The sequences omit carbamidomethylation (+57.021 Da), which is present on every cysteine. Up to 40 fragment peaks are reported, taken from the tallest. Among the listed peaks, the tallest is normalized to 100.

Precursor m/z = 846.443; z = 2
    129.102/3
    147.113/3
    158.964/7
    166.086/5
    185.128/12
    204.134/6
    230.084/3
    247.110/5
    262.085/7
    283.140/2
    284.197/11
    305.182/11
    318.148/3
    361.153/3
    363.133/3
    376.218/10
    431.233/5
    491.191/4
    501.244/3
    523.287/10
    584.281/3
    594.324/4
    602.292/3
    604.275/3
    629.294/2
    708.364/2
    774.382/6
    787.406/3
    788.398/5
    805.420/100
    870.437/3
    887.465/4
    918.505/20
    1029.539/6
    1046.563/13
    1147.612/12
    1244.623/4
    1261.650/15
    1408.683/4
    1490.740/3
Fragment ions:
129.10 → y1-18
147.11 → y1
185.13 → b2
204.13 → y2
247.11 → int(VM[Oxidation])
262.09 → int(M[Oxidation]N)
283.14 → int(PNA)
284.20 → b3
305.18 → y3
318.15 → int(AVM[Oxidation])
361.15 → int(VM[Oxidation]N)
363.13 → int(M[Oxidation]NT)
376.22 → y4
431.23 → b4
491.19 → int(M[Oxidation]NTQ)
501.24 → int(PNAFA)
523.29 → y5
594.32 → y6
602.29 → int(PNAFAT)
629.29 → b6-17
708.36 → y7
774.38 → b7
787.41 → y8-18
788.40 → y8-17
805.42 → y8
870.44 → b8-17
887.47 → b8
918.51 → y9
1029.54 → y10-17
1046.56 → y10
1147.61 → y11
1244.62 → y12-17
1261.65 → y12
1408.68 → y13
1490.74 → y14-17
Putative IDs:
#1 IAVM[Oxidation]NTQIPNAFATGK: confident, 99%
Theoretical neutral mass: 1690.8712 Da | Backbone bonds with an ion: 14 of 15 | Measured neutral mass: 1690.871 Da

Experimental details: This sample is of Nitrososphaera viennensis EN76 origin. Recorded for this sample: strain: EN76; material: membrane fraction; medium: freshwater medium with ammonium chloride and pyruvate; setting: continuous bioreactor culture; extract: n-dodecyl-beta-D-maltoside solubilised membrane proteins, gel bands. The proteins had been digested by trypsin. Instrument | Q Exactive HF. Multiply charged fragments may be listed at their singly charged m/z, since the data were charge-deconvoluted.